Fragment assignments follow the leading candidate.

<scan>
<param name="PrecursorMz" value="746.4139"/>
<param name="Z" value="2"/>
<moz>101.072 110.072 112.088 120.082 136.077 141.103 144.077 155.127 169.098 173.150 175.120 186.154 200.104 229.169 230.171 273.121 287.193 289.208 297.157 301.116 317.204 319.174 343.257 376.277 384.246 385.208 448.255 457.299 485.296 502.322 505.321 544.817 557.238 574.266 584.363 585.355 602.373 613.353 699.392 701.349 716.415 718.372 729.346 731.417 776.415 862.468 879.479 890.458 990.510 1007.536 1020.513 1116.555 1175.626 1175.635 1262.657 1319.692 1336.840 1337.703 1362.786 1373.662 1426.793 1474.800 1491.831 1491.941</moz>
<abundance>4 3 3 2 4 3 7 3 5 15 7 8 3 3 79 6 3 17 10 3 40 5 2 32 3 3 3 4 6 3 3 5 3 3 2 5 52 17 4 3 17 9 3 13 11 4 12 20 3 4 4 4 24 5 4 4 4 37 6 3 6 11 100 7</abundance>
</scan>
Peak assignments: Imm-Q 101.072, Imm-Y 136.077, PA-CO internal 141.103, PA internal 169.098, AQ internal 200.104, whole tag 230.171, a1+ 289.208, PAQ internal 297.157, b1+ 317.204, y1+ 376.277, a3+ 457.299, b3+ 485.296, y2+ 505.321, PAQYN internal 574.266, y3-H2O+ 584.363, a4+ 585.355, y3+ 602.373, b4+ 613.353, y4-NH3+ 699.392, y4+ 716.415, b5+ 776.415, a6+ 862.468, y5+ 879.479, b6+ 890.458, y6-NH3+ 990.510, y6+ 1007.536, b8+ 1116.555, y8+ 1175.626, precursor+ 1491.831
Assignment: (tmt)-SPAQYNPEK(tmt)
Reliability: near certain
Calculated mass: 1490.8135 Da
Mass error: -0.2 ppm
Intensity explained: 70%
From protein: Glutamate--tRNA ligase (gltX, Q0K926)
Protein's organism: Cupriavidus necator
Observed mass: 1490.813 Da

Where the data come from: The material is from Cupriavidus necator H16. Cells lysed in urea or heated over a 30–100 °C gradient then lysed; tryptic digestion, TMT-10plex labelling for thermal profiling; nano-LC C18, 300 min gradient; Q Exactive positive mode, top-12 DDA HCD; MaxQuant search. Conditions of this sample: strain: H16; material: cells. The digestion used trypsin. Measurements were performed with Q Exactive as the instrument. Peaks come from MaxQuant's processed lists, in which most multiply charged fragments are given as 1+.